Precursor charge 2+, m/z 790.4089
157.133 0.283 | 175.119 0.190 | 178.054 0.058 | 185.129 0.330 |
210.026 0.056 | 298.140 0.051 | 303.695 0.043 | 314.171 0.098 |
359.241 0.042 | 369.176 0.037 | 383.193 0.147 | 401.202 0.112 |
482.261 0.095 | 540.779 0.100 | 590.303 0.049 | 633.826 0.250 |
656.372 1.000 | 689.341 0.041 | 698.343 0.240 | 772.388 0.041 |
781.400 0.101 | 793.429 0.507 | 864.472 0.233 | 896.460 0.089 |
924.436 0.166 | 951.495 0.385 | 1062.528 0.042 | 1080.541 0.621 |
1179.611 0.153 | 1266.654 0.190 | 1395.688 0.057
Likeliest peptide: ALESVESAHPAELAR
How sure: 99%
Elemental formula: C67H110N20O24
Matched intensity: 94%
Backbone bonds with an ion: 10 of 14
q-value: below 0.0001
Protein match: TesB-like acyl-CoA thioesterase 5 (RAM_25000, A0A9R0NZH5)
Organism: Amycolatopsis mediterranei
Precursor neutral mass: 1578.803 Da
Order not fixed by the main ion series: A1-L2, P10-E12, L13-A14
Annotation: 175.119 y1+; 359.241 y3+; 656.372 y6+; 793.429 y7+; 864.472 y8+; 951.495 y9+; 1080.541 y10+; 540.779 y10++; 1179.611 y11+; 590.303 y11++; 1266.654 y12+; 633.826 y12++; 1395.688 y13+; 698.343 y13++; 185.129 b2+; 314.171 b3+; 401.202 b4+; 924.436 b9+; 1062.528 y10-H2O+; 689.341 y13-H2O++; 383.193 b4-H2O+; 482.261 b5-H2O+; 157.133 a2+; 781.400 prec-H2O++; 298.140 int(PAE)

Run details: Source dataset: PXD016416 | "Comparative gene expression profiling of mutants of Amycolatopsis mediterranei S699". Source organism: Amycolatopsis mediterranei S699. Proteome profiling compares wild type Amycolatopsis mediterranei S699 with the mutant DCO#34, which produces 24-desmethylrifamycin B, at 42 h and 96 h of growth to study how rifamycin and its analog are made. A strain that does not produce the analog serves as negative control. The sample: material: cells. The proteins underwent trypsin digestion. Note that the instrument was Q Exactive.